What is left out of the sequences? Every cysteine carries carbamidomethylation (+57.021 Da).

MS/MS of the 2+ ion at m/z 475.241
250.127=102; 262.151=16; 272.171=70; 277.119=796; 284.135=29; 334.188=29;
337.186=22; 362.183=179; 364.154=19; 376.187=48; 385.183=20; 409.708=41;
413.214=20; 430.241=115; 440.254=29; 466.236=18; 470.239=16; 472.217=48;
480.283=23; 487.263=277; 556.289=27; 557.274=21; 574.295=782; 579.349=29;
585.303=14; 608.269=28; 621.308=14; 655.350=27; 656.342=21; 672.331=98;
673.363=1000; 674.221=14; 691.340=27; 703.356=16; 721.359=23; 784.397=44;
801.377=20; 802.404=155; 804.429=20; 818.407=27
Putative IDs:
1. FEVSGPASR (very high, 99%)
Mods: none
Formula: C41H64N12O14
Calculated monoisotopic mass: 948.4665 Da
Intensity explained: 79%
Bond coverage: 6 of 8
Measured neutral mass: 948.467 Da
Peaks accounted for: 262.15 -> y2 | 277.12 -> b2 | 337.19 -> y7++ | 376.19 -> b3 | 413.21 -> y4-NH3 | 430.24 -> y4 | 466.24 -> precursor-H2O++ | 470.24 -> y5-NH3 | 487.26 -> y5 | 556.29 -> y6-H2O | 557.27 -> y6-NH3 | 574.30 -> y6 | 655.35 -> y7-H2O | 656.34 -> y7-NH3 | 673.36 -> y7 | 784.40 -> y8-H2O | 802.40 -> y8

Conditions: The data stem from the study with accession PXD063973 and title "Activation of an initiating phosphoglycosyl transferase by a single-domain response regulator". Sample from Myxococcus xanthus DK 1622. The sample: strain: DK1622 background; material: cells. The proteins had been digested by trypsin. The measurements used Orbitrap Exploris 480 as the mass spectrometer and HCD for fragmentation.